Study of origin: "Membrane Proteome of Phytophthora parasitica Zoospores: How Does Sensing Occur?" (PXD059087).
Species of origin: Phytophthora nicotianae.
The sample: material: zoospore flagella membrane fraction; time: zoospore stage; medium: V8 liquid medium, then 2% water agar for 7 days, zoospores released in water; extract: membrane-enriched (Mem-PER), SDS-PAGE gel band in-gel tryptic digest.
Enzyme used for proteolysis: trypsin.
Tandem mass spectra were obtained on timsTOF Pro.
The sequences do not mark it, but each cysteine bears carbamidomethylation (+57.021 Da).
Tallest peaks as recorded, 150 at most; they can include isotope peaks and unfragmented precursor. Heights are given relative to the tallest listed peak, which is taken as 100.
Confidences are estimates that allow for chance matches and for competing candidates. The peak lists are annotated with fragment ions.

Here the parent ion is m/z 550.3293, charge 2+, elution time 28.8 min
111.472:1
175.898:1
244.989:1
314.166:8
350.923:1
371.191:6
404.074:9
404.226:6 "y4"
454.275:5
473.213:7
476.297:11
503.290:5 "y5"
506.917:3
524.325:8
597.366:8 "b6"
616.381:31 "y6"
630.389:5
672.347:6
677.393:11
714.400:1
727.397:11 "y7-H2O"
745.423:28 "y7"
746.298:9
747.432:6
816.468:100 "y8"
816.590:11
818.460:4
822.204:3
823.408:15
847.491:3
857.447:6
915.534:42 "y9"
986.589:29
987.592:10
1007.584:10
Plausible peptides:
#1 LAVAELVAASR | 99%
PTMs: none | Backbone bonds with an ion: 6 of 10 | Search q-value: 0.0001 | Precursor neutral mass: 1098.644 Da | Stretches of unproven order: L1-A2, A8-R11